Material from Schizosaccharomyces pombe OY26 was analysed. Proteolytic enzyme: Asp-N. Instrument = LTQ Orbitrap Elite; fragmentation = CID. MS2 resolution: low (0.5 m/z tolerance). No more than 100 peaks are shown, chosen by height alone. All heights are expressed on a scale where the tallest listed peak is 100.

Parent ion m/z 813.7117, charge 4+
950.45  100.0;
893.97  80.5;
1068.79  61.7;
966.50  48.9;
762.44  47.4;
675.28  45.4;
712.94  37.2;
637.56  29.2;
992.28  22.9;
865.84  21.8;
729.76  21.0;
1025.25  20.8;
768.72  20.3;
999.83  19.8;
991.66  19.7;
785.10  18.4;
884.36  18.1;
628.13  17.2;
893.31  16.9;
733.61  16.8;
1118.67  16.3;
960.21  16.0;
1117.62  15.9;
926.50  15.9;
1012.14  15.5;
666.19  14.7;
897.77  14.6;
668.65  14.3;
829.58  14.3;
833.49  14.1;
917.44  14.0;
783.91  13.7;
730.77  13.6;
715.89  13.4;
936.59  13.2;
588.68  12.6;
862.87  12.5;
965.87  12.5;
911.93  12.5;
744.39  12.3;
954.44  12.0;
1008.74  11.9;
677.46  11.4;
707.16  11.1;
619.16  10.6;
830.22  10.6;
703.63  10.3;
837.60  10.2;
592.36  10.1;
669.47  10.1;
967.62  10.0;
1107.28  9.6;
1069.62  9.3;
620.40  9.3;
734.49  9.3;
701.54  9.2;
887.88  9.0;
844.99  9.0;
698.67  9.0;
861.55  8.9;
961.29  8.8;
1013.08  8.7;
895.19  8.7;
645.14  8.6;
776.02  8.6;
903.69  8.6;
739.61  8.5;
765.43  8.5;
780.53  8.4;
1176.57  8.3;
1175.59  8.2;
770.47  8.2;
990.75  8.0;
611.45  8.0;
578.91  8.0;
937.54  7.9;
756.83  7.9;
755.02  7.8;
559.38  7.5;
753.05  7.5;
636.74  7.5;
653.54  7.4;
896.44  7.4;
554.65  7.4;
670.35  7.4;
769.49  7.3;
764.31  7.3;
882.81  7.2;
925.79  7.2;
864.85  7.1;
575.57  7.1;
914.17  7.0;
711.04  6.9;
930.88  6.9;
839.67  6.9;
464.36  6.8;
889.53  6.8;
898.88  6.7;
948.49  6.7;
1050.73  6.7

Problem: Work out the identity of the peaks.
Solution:
950.45	y20++
893.97	y19++
762.44	y7+
999.83	y21++
897.77	b18++
829.58	y17++
833.49	b16++
592.36	y5+
1107.28	y23++
861.55	y8+
1175.59	y11+ or y24++
990.75	y9+ or y21-H2O++
464.36	y4+

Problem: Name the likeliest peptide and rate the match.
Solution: DIKFVSLVHNTVLGAAGAGILNAEVAVKKGLM[+15.9949]
Certainty: firm

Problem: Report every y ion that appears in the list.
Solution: y4, y5, y7, y8, y17, y19, y20, y21 and y23.

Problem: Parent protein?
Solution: Aspartate-semialdehyde dehydrogenase (hom2, P78780), residues 326 to 357.

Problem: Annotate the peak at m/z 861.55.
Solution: m/z 861.55 is identified as y8+, representing the last 8 residues (VAVKKGLM), charge 1+.